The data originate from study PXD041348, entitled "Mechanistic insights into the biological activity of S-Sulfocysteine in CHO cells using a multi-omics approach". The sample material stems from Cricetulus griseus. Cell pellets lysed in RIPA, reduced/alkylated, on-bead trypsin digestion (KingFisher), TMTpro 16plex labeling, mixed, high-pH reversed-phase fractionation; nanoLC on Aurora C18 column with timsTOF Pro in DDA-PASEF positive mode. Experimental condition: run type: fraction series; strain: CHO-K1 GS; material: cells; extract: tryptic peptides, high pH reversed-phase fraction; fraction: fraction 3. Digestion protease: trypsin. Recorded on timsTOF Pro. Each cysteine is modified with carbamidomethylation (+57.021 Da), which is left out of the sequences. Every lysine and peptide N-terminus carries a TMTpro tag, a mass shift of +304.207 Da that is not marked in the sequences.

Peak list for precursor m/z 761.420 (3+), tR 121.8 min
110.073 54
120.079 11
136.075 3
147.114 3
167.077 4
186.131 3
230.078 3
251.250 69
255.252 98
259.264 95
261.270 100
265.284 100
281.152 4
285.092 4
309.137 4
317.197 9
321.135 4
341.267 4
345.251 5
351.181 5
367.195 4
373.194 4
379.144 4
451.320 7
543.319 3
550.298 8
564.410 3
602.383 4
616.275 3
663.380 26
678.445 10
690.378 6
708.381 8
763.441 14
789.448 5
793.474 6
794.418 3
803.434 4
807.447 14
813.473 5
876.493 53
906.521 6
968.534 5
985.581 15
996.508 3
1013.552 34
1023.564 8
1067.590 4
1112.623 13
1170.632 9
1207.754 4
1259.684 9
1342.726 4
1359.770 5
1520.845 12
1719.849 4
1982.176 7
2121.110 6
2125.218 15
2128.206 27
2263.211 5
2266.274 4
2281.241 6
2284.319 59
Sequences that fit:
  GMGLVNHVFTEDNLK (0.99)
Modifications: only the fixed ones
Formula: C89[13C]14H166N22[15N]4O29S
Bond coverage: 9 of 14
Neutral mass: 2281.238 Da
Order not fixed by the main ion series: G1-G3, V5-N6, T10-E11, N13-L14
Marked peaks:
110.073 Imm-H
876.493 b6
1013.552 b7
663.380 b4
1112.623 b8
120.079 Imm-F
678.445 y3
1170.632 y7
1259.684 b9
1023.564 y6
550.298 b3
451.320 y1
793.474 y4
1342.726 b10-H2O